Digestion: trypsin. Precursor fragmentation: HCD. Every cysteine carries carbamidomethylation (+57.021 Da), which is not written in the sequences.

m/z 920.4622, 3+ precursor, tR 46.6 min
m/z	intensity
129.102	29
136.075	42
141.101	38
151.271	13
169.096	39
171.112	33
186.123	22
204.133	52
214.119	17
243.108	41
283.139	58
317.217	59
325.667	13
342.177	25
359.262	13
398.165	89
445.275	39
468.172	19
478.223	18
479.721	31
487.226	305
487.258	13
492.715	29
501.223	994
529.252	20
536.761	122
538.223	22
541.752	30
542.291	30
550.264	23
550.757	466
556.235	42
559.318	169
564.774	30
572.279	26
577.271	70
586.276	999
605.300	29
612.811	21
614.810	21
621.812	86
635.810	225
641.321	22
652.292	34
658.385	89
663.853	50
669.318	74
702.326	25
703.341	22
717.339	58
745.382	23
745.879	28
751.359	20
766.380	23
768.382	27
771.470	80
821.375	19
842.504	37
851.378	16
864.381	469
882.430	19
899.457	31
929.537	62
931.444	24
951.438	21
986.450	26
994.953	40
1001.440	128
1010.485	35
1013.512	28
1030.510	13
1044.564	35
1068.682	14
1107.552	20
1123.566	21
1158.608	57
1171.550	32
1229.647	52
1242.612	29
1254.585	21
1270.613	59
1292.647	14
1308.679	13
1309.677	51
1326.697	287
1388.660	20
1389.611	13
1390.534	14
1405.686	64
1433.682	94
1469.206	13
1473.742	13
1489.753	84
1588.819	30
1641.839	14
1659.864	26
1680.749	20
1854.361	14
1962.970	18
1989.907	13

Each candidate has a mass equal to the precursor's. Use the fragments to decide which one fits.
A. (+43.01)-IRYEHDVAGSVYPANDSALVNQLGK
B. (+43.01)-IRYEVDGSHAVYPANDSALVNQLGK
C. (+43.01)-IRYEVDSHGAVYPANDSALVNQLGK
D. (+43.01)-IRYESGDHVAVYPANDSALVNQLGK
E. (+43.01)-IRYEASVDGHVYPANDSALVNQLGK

Chosen: D ((+43.01)-IRYESGDHVAVYPANDSALVNQLGK). How many b and y ions does each candidate match? 24 for A, 26 for B, 26 for C, 29 for D and 24 for E.

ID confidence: 0.99
Matched peaks: 204.133: y2, 317.217: y3, 445.275: y4, 559.318: y5, 658.385: y6, 771.470: y7, 842.504: y8, 929.537: y9, 1044.564: y10, 1158.608: y11, 1229.647: y12, 1326.697: y13, 663.853: y13++, 1489.753: y14, 745.382: y14++, 1588.819: y15, 1659.864: y16, 605.300: b4, 864.381: b7, 1001.440: b8, 501.223: b8++, 550.757: b9++, 1171.550: b10, 586.276: b10++, 1270.613: b11, 635.810: b11++, 1433.682: b12, 717.339: b12++, 994.953: b18++, 186.123: y2-H2O, 542.291: y5-NH3, 1308.679: y13-H2O, 1309.677: y13-NH3, 1641.839: y16-H2O, 492.715: b8-NH3++, 541.752: b9-H2O++, 577.271: b10-H2O++, 986.450: b18-NH3++, 129.102: a1, 1242.612: a11, 1405.686: a12, 141.101: internal PA-CO, 169.096: internal PA, 171.112: internal VA, 214.119: internal VN, 243.108: internal NQ, 283.139: internal PAN, 342.177: internal VNQ, 398.165: internal PAND, 556.235: internal PANDSA, 136.075: Imm-Y, 745.879: y14++ isotope